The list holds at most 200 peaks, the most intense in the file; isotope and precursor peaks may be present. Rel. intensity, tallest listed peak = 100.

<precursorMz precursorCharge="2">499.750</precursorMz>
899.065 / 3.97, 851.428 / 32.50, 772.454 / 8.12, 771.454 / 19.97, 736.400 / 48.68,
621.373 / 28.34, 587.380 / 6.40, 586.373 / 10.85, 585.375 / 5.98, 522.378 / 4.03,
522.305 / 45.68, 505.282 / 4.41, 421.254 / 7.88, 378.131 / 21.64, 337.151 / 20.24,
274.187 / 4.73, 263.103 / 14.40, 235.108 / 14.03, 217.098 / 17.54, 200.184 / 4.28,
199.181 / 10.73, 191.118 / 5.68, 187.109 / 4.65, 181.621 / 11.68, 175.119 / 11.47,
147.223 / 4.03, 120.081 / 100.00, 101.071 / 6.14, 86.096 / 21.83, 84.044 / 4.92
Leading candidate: FDDVTFVR, 99%
Mods: none; Chemical formula: C46H67N11O14; Monoisotopic mass: 997.4869 Da; Matched intensity: 66%; Backbone bonds with an ion: 7 of 7; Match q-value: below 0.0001; Observed mass: 997.485 Da; Order not shown by the fragments: none
Assigned peaks: 120.08: F immonium; 175.12: y1; 235.11: a2; 263.10: b2; 274.19: y2; 378.13: b3; 421.25: y3; 505.28: y4-NH3; 522.31: y4; 621.37: y5; 736.40: y6; 851.43: y7

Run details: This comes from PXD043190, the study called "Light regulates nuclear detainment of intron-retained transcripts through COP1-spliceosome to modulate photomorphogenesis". Derived from Arabidopsis thaliana. The proteins had been digested by trypsin. The fragmentation method was HCD, and the measurements were made on Orbitrap Fusion.